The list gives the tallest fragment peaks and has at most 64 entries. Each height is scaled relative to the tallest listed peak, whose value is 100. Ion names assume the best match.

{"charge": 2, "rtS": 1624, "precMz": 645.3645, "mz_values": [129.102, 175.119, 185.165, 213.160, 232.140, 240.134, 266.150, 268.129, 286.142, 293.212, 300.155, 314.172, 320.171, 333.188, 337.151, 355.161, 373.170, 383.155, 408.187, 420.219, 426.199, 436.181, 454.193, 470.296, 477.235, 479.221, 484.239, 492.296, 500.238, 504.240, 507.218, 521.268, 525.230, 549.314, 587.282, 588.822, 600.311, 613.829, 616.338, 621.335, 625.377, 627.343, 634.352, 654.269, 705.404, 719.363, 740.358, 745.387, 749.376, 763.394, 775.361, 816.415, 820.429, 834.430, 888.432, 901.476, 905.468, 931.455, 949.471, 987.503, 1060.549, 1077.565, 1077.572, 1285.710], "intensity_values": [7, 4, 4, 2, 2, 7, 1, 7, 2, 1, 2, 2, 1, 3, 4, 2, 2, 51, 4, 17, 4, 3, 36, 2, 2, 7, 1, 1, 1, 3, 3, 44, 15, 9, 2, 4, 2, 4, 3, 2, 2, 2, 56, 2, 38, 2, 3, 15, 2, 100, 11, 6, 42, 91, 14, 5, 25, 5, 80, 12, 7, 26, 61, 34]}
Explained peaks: y1 = 175.119; y4 = 492.296; y5 = 549.314; y7 = 705.404; y8 = 820.429; y9 = 949.471; y10 = 1077.572; y11++ = 588.822; b2 = 213.160; b4 = 470.296; y9-H2O = 931.455; y10-NH3 = 1060.549; a2 = 185.165; int KED-H2O = 355.161; int KED = 373.170
Proposed peptides:
  IVKEDGVGGLFR, probability 0.99
Theoretical neutral mass: 1288.7139 Da; Error: +0.4 ppm; Cleavages seen: 8 of 11; Source protein: Mitochondrial substrate carrier protein (CHLRE_16g672650v5, A0A2K3CVN0)

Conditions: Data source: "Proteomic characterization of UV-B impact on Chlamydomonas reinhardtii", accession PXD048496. Species of origin: Chlamydomonas reinhardtii. Sample conditions: material: cells, membrane-enriched pellet; treatment: UV-B; time: 16 h; medium: High Salt Medium. The digest was prepared with trypsin. Which instrument? Q Exactive HF.